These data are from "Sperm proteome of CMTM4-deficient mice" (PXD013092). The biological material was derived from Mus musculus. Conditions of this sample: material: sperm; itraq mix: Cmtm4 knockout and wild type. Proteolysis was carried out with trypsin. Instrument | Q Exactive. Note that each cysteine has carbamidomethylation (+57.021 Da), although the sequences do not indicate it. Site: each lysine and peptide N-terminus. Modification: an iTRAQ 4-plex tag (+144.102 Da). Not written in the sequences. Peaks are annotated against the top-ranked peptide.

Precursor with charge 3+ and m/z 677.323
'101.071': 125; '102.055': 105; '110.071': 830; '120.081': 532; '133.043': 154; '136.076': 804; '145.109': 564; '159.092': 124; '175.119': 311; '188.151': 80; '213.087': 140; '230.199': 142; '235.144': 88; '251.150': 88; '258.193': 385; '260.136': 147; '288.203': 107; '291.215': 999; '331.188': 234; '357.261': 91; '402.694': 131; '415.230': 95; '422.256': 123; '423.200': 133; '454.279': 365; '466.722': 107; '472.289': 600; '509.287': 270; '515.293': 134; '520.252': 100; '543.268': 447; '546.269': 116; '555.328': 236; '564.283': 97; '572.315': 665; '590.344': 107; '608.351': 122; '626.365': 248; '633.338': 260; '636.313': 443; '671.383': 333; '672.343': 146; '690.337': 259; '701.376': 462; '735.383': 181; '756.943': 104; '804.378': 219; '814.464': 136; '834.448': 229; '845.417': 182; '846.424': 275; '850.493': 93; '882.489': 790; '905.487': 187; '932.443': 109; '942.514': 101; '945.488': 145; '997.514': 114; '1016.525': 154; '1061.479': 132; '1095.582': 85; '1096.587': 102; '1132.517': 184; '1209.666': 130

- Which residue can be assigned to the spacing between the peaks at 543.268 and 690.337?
  The gap amounts to 147.069; the matching residue is phenylalanine (F) at residue mass 147.068.

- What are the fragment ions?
  y1 +R = 175.119 | y6 = 636.313 | y7 +V = 735.383 | b1 +W = 331.188 | b3 +PD = 543.268 | b4 +F = 690.337 | b5 +N = 804.378 | b6 +Q = 932.443 | b7 +E = 1061.479 | b8 +A = 1132.517 | y5-CH4SO = 515.293 | y6-CH4SO = 572.315 | y7-CH4SO = 671.383 | y8-CH4SO = 834.448 | y9-CH4SO = 905.487 | Imm-Q = 101.071 | Imm-E = 102.055 | Imm-F = 120.081 | Imm-Y = 136.076 | Imm-W = 159.092 | tag ion = 145.109

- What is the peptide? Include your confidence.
  WPDFNQEAYVGGTM[Oxidation]VR
Est. probability: 99%

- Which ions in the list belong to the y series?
  y1, y6 and y7.

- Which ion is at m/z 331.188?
  mz=331.188; ion=b1; description=the first residue (W), charge 1+